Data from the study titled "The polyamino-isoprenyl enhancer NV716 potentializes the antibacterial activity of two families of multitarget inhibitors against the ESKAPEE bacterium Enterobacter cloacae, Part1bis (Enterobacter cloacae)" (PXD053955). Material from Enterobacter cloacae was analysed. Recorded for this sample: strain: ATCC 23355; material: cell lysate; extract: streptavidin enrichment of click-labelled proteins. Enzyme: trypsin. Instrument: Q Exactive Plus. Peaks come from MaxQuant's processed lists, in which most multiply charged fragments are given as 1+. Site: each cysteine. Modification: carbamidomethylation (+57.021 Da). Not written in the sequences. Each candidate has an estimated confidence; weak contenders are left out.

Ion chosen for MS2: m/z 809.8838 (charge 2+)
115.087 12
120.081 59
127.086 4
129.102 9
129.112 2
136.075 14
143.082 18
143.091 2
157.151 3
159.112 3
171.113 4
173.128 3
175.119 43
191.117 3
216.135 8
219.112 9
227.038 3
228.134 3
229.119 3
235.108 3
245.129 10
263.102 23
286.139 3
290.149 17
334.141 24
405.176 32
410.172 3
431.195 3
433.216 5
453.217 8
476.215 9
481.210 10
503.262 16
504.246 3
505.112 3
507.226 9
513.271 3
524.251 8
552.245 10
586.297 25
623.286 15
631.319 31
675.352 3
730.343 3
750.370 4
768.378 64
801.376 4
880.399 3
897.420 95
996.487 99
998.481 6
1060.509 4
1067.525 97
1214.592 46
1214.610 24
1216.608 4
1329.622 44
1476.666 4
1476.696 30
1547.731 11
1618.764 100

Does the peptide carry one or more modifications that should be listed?
None to report.

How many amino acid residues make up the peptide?
It contains 14 residues.

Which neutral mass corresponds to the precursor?
1617.753 Da, i.e. (m/z − 1.00728) × 2.

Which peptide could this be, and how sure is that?
AAFDFAVEHQNVDR - 99%

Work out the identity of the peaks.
[(115.087, "a2"), (120.081, "immonium F"), (143.082, "b2"), (171.113, "AV internal"), (175.119, "y1"), (191.117, "AF-CO internal"), (219.112, "AF internal"), (229.119, "VE internal"), (235.108, "FD-CO internal"), (263.102, "FD internal"), (290.149, "b3"), (334.141, "AFD internal"), (405.176, "b4"), (410.172, "FDF internal"), (481.210, "AFDF internal"), (503.262, "y4"), (524.251, "a5"), (552.245, "b5"), (623.286, "b6"), (631.319, "y5"), (730.343, "y12-NH3 2+"), (750.370, "y6-H2O"), (768.378, "y6"), (801.376, "precursor-NH3 2+"), (880.399, "y7-NH3"), (897.420, "y7"), (996.487, "y8"), (1067.525, "y9"), (1214.592, "y10"), (1329.622, "b12"), (1476.696, "y12"), (1547.731, "y13"), (1618.764, "precursor")]